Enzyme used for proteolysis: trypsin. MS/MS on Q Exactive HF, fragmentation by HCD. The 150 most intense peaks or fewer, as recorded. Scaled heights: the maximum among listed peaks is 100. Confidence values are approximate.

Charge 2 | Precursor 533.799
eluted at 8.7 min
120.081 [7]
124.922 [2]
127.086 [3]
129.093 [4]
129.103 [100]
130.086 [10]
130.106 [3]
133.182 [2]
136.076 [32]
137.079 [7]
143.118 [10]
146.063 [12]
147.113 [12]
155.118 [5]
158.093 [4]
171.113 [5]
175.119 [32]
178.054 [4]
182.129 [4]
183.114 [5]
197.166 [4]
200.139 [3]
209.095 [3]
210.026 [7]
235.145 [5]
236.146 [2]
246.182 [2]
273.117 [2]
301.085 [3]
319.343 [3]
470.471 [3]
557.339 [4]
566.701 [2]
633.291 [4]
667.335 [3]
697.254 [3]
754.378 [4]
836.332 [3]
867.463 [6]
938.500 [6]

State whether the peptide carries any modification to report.
No, nothing to report.

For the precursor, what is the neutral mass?
1065.583 Da. Working: subtract the proton mass 1.00728 from the m/z, then multiply by 2.

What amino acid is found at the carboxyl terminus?
R, arginine.

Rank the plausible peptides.
KALSYTIDR
How sure: 0.99
Next best: none

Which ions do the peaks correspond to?
y1: 175.119
Y immonium: 136.076
Y immonium isotope: 137.079
y8: 938.500
y7: 867.463
b2-NH3: 183.114
y1-NH3: 158.093
y6: 754.378
b2-H2O: 182.129
b2: 200.139
y5: 667.335
y2-NH3: 273.117